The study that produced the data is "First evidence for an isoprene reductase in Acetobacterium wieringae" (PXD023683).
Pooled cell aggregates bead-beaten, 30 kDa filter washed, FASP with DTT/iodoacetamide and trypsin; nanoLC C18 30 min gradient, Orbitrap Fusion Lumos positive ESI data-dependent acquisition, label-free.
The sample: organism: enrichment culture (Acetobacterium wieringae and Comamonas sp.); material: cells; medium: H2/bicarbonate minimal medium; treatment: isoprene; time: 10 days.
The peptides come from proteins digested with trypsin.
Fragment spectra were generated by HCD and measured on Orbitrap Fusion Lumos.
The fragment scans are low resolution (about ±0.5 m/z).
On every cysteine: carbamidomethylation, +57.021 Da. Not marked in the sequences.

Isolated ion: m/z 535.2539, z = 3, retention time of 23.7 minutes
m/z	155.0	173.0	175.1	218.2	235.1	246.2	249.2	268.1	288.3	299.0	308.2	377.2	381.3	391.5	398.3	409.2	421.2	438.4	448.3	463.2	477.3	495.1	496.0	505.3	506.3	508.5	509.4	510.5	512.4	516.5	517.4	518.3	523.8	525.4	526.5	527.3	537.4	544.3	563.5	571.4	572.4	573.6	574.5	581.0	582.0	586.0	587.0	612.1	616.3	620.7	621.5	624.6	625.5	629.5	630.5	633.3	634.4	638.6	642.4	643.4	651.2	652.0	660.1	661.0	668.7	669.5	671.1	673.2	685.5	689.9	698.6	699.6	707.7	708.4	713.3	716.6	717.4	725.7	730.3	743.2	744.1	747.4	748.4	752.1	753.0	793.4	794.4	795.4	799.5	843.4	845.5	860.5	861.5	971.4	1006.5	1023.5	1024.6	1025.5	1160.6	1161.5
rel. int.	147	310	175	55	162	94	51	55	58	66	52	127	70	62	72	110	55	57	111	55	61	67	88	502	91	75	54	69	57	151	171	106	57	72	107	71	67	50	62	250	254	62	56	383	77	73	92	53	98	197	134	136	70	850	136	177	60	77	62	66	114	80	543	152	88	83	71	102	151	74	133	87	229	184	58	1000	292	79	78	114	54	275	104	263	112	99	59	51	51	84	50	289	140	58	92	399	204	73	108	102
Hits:
  TASSPHYLNQGASDR [firm]
PTMs: none
Matched intensity: 46%
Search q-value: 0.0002
Precursor neutral mass: 1602.740 Da
Residues the ladder does not order: S13-D14
Interpreted peaks: 155.0 [b2-H2O], 173.0 [b2], 175.1 [y1], 377.2 [y3], 448.3 [y4], 505.3 [y5], 506.3 [y5 isotope], 512.4 [y9++], 581.0 [y10++], 616.3 [y6-NH3], 629.5 [y11++], 633.3 [y6], 634.4 [y6 isotope], 673.2 [y12++], 716.6 [y13++], 730.3 [y7-NH3], 747.4 [y7], 748.4 [y7 isotope], 752.1 [y14++], 843.4 [y8-NH3], 860.5 [y8], 861.5 [y8 isotope], 971.4 [b9], 1006.5 [y9-NH3], 1023.5 [y9], 1024.6 [y9 isotope], 1160.6 [y10]